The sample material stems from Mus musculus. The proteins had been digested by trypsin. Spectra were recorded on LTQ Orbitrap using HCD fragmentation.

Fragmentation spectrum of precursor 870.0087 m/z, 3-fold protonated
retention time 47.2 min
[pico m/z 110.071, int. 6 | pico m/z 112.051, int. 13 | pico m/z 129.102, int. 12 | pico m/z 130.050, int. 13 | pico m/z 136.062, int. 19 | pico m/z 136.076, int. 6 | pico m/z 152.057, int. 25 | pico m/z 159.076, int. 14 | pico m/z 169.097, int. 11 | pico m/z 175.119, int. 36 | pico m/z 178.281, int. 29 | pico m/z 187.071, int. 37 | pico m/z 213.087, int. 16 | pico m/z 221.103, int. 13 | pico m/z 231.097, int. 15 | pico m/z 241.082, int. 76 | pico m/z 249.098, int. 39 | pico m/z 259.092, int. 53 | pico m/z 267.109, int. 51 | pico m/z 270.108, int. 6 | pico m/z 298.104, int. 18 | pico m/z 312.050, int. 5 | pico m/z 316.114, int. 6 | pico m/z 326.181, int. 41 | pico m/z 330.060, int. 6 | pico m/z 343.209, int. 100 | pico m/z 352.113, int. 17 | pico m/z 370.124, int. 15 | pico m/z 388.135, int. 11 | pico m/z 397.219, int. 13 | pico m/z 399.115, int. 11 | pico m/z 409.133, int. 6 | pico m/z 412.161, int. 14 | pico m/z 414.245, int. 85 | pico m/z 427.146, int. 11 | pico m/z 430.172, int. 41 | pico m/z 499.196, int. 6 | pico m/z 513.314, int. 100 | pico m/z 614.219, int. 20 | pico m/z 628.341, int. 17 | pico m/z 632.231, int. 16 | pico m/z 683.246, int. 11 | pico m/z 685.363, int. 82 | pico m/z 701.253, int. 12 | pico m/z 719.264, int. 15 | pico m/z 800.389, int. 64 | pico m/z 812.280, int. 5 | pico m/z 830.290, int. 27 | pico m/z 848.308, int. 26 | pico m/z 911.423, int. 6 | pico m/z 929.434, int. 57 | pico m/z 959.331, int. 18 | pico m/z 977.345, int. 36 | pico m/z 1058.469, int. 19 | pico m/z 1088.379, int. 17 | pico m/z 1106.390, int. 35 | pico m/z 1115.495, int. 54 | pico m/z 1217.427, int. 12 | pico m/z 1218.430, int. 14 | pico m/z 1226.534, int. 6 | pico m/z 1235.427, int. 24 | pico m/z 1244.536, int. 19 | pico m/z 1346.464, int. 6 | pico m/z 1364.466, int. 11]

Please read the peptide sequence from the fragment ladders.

A neutral mass of 2607.004 Da follows from the precursor at m/z 870.0087 with charge 3+.

For the y series, read from the C-terminus and start from water plus a proton (19.018):
y1 175.119: +156.101 = R
y3 343.209: +168.090 = a gap that could be A + P
y4 414.245: +71.036 = A
y5 513.314: +99.069 = V
y6 628.341: +115.027 = D
y7 685.363: +57.022 = G
y8 800.389: +115.026 = D
y9 929.434: +129.045 = E
y10 1058.469: +129.035 = E
y11 1115.495: +57.026 = G
y12 1244.536: +129.041 = E
From the final y ion to the whole peptide (MH+): 1363.48 = a gap that this step does not resolve

b series, read from the N-terminus, beginning at a proton (1.007):
b2 267.109: +266.102 = a gap that could be E + H
b3 430.172: +163.063 = Y
b5 632.231: +202.059 = a gap that could be A + M, or D + S
b6 719.264: +87.033 = S
b7 848.308: +129.044 = E
b8 977.345: +129.037 = E
b9 1106.390: +129.045 = E
b10 1235.427: +129.037 = E
b11 1364.466: +129.039 = E

Combined: <gap 266.102>Y<gap 202.059>SEEEEEEGEEDGDVA<gap 168.090>R. These steps give only the mass of each gap.

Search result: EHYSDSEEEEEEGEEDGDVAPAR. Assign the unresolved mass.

266.102 Da is EH, whose residues add up to 266.102.
202.059 Da is SD, whose residues add up to 202.059.
168.090 Da is PA, whose residues add up to 168.090.
Its calculated mass is 2607.000 Da, and the precursor gives 2607.004.

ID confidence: secure, 99%
Peak labels: 110.071 H immonium; 136.076 Y immonium; 159.076 int. EG-CO; 169.097 int. AP; 175.119 y1; 187.071 int. EG; 231.097 int. EE-CO; 241.082 int. EE-H2O; 249.098 b2-H2O; 259.092 int. EE; 267.109 b2; 298.104 int. EEG-H2O; 316.114 int. EEG; 326.181 y3-NH3; 343.209 y3; 370.124 int. EEE-H2O; 388.135 int. EEE; 397.219 y4-NH3; 412.161 b3-H2O; 414.245 y4; 430.172 b3; 499.196 b4-H2O; 513.314 y5; 614.219 b5-H2O; 628.341 y6; 632.231 b5; 685.363 y7; 701.253 b6-H2O; 719.264 b6; 800.389 y8; 830.290 b7-H2O; 848.308 b7; 911.423 y9-H2O; 929.434 y9; 959.331 b8-H2O; 977.345 b8; 1058.469 y10; 1088.379 b9-H2O; 1106.390 b9; 1115.495 y11; 1217.427 b10-H2O; 1218.430 b10-H2O isotope; 1226.534 y12-H2O; 1235.427 b10; 1244.536 y12; 1346.464 b11-H2O; 1364.466 b11